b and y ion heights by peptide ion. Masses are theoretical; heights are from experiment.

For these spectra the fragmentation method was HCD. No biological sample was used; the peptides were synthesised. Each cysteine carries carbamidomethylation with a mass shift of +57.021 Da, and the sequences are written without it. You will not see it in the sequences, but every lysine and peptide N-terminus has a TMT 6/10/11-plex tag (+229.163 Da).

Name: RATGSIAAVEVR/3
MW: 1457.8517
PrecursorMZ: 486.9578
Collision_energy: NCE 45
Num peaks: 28
175.119 72 y1
193.639 13 b1++
229.158 2 b2++
274.187 100 y2
279.682 2 b3++
308.192 5 b4++
351.708 28 b5++
386.271 4 b1
403.230 18 y3
408.250 30 b6++
443.769 69 b7++
479.288 42 b8++
502.298 17 y4
528.822 4 b9++
558.356 1 b3
573.336 31 y5
593.343 2 b10++
615.378 5 b4
644.373 41 y6
702.410 14 b5
757.457 4 y7
815.494 7 b6
844.489 2 y8
886.531 8 b7
901.510 3 y9
957.568 8 b8
1002.558 2 y10
1073.595 2 y11

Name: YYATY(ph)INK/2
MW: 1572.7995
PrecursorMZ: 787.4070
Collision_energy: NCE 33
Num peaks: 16
376.276 45 y1
393.234 100 b1
474.244 2 y5++
490.319 37 y2
556.297 61 b2
591.294 1 y7++
603.403 22 y3
627.334 38 b3
728.382 19 b4
846.432 13 y4
947.480 22 y5
971.411 12 b5
1018.517 27 y6
1084.495 9 b6
1181.581 24 y7
1198.538 9 b7

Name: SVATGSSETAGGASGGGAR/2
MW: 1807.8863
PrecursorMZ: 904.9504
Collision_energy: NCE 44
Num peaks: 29
175.119 36 y1
246.156 3 y2
303.178 4 y3
317.202 100 b1
360.199 5 y4
416.271 56 b2
417.220 12 y5
487.308 39 b3
504.252 6 y6
575.290 5 y7
588.355 15 b4
632.311 7 y8
645.377 12 b5
689.333 12 y9
732.409 14 b6
760.370 14 y10
819.441 11 b7
861.417 21 y11
948.484 13 b8
990.460 7 y12
1049.531 6 b9
1077.492 8 y13
1120.568 2 b10
1164.524 5 y14
1221.545 13 y15
1234.611 3 b12
1322.593 9 y16
1393.630 13 y17
1492.699 7 y18

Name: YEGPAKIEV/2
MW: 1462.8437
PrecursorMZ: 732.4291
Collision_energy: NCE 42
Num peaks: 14
360.213 1 y3
393.234 97 b1
522.276 100 b2
552.826 64 b6++
579.298 47 b3
609.368 12 b7++
673.890 15 b8++
676.350 8 b4
717.471 19 y4
747.387 28 b5
788.508 4 y5
885.561 15 y6
942.582 29 y7
1071.625 13 y8